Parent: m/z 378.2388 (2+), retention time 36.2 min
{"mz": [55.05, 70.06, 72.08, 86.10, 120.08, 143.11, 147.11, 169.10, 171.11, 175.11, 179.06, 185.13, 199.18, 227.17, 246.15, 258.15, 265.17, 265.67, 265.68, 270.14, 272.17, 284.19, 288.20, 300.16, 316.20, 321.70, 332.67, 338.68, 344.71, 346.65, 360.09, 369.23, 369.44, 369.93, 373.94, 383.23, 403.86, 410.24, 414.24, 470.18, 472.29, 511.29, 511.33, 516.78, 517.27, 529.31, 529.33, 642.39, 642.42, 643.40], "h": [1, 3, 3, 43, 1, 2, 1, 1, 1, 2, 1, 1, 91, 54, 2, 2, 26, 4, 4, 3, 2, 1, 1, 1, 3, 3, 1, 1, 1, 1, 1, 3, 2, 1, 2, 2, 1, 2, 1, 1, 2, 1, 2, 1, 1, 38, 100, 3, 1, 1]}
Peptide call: LIGSIPR
Confidence: 70%
Not ruled out: none
Precursor neutral mass: 754.463 Da
Fragment matches: {"immonium P": 70.06, "immonium L/I": 86.10, "int IG": 171.11, "y1": 175.11, "a2": 199.18, "b2": 227.17, "y2": 272.17, "b3": 284.19, "y6²⁺": 321.70, "precursor-H2O²⁺": 369.23, "y4": 472.29, "y5-H2O": 511.29, "y5": 529.31, "y6": 642.39}

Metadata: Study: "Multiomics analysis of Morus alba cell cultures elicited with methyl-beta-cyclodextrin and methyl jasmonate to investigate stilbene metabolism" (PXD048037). The sample was obtained from Morus alba. The peptides result from digestion with trypsin. Fragmentation was carried out by CID, with 6550 iFunnel Q-TOF LC/MS as the instrument.